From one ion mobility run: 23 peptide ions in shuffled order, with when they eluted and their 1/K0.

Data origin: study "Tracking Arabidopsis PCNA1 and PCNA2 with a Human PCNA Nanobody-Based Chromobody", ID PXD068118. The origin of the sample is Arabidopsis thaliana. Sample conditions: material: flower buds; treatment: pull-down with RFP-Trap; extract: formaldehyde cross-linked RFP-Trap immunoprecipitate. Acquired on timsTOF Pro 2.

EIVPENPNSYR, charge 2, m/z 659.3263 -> 1/K0 0.919, RT 23.5 min
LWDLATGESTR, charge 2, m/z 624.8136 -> 1/K0 0.926, RT 41.3 min
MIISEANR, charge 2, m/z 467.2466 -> 1/K0 0.816, RT 18.5 min
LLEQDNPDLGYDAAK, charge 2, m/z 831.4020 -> 1/K0 1.045, RT 32.2 min
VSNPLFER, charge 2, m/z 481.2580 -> 1/K0 0.832, RT 32.7 min
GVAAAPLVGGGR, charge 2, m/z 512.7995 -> 1/K0 0.826, RT 25.4 min
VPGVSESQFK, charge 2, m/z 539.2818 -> 1/K0 0.850, RT 22.1 min
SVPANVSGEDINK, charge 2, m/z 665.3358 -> 1/K0 0.918, RT 17.2 min
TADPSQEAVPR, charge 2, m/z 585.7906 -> 1/K0 0.859, RT 13.9 min
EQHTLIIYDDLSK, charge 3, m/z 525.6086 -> 1/K0 0.790, RT 44.9 min
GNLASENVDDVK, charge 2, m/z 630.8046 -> 1/K0 0.934, RT 18.0 min
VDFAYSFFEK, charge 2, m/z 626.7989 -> 1/K0 0.925, RT 64.7 min
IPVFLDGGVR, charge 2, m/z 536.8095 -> 1/K0 0.861, RT 52.6 min
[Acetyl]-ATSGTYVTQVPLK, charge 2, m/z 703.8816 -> 1/K0 1.036, RT 45.6 min
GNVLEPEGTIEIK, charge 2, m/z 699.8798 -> 1/K0 0.965, RT 44.5 min
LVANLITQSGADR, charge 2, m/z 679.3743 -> 1/K0 0.936, RT 37.3 min
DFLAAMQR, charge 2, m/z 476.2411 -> 1/K0 0.825, RT 41.7 min
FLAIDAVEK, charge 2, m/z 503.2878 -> 1/K0 0.862, RT 43.4 min
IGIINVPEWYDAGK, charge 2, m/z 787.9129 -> 1/K0 1.036, RT 67.9 min
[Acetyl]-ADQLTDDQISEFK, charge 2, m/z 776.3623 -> 1/K0 1.044, RT 49.7 min
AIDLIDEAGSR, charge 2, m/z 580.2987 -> 1/K0 0.865, RT 37.2 min
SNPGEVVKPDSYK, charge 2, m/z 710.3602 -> 1/K0 0.963, RT 15.2 min
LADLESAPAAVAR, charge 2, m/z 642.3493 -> 1/K0 0.930, RT 32.9 min